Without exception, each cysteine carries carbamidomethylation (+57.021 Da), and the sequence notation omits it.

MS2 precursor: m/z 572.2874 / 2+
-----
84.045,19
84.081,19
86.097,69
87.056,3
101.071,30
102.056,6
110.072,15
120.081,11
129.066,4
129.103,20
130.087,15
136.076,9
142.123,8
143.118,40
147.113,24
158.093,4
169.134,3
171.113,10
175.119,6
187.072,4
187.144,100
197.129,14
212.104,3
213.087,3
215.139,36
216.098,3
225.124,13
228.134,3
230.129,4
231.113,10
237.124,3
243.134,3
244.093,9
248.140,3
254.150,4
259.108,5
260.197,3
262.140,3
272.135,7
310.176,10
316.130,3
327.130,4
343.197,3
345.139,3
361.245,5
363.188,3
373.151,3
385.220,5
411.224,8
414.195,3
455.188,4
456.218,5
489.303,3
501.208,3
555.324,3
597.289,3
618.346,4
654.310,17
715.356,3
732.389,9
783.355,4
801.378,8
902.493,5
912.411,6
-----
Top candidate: TIQFGGETYK, probability 99%
Elemental formula: C52H78N12O17 | Monoisotopic mass: 1142.5608 Da | Error: -0.5 ppm | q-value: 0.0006 | Protein: Adenylosuccinate synthetase (purA, P65884) | Location: 42-51 | Taxon: Staphylococcus aureus | Observed mass: 1142.560 Da
Assignments: 84.045 (imm. E-H2O), 84.081 (imm. K-NH3), 86.097 (imm. L/I), 101.071 (imm. Q), 102.056 (imm. E), 120.081 (imm. F), 129.103 (y1-H2O), 130.087 (y1-NH3), 136.076 (imm. Y), 147.113 (y1), 187.072 (GE internal), 187.144 (a2), 197.129 (b2-H2O), 215.139 (b2), 244.093 (GGE internal), 310.176 (y2), 343.197 (b3), 345.139 (GGET internal), 411.224 (y3), 456.218 (y8-H2O++), 597.289 (y5), 654.310 (y6), 801.378 (y7), 912.411 (y8-NH3)

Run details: The sample was taken from Staphylococcus aureus. Proteolytic enzyme: trypsin. The experiment used Q Exactive HF as its mass spectrometer.